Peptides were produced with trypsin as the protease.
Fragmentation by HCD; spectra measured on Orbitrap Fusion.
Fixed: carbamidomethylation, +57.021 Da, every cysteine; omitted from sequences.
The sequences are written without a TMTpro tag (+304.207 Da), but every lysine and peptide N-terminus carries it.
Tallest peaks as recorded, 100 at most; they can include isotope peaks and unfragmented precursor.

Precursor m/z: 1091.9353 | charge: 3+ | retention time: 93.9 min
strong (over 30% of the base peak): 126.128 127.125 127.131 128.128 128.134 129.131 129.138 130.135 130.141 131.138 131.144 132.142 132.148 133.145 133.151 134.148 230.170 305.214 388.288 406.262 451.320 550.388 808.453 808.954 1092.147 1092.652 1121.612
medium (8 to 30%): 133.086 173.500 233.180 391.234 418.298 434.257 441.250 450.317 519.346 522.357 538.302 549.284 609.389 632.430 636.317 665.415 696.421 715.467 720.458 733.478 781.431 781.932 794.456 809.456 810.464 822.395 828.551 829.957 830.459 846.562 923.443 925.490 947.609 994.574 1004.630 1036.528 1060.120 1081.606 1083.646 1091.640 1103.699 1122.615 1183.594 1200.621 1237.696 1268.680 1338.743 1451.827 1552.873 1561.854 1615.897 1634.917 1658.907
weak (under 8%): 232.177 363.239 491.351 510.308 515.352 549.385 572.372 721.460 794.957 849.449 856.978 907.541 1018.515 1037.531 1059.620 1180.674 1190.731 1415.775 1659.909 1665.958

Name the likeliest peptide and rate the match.
EDSWTLFKPPPVFPVDNSSAK - near certain

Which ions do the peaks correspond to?
451.320 (y1), 127.131 (reporter), 129.131 (reporter), 130.141 (reporter), 128.134 (reporter), 128.128 (reporter), 808.453 (b8(2+)), 126.128 (reporter), 131.144 (reporter), 133.145 (reporter), 129.138 (reporter), 127.125 (reporter), 130.135 (reporter), 132.142 (reporter), 131.138 (reporter), 132.148 (reporter), 133.151 (reporter), 305.214 (intact tag), 134.148 (reporter), 808.954 (b8(2+)+i), 406.262 (a1), 1121.612 (y8), 549.284 (b2), 1036.528 (b6), 923.443 (b5), 810.464 (y5), 538.302 (int(PPPVF)), 781.431 (y12(2+)), 829.957 (y13(2+)), 1183.594 (b7), 822.395 (b4), 609.389 (y3), 1658.907 (y13), 434.257 (b1), 441.250 (int(PPVF)), 696.421 (y4), 925.490 (y6), 1615.897 (b8), 1268.680 (y9), 809.456 (b8(2+)+2i), 522.357 (y2), 391.234 (int(PPPV)), 781.932 (y12(2+)+i), 1561.854 (y12), 636.317 (b3), 830.459 (y13(2+)+i), 1122.615 (y8+i), 1018.515 (b6-H2O), 856.978 (b9(2+)), 1037.531 (b6+i), 1659.909 (y13+i)
Looks chimeric with: TILTLTGVSSLEDVK (2+), giving 519.346 (b2), 550.388 (y2), 632.430 (b3), 665.415 (y3), 733.478 (b4), 794.456 (y4), 846.562 (b5), 907.541 (y5), 947.609 (b6), 994.574 (y6), 1004.630 (b7), 1081.606 (y7), 1103.699 (b8), 1180.674 (y8), 1190.731 (b9), 1237.696 (y9), 1338.743 (y10), 1451.827 (y11), 1552.873 (y12), 1634.917 (b13), 1665.958 (y13)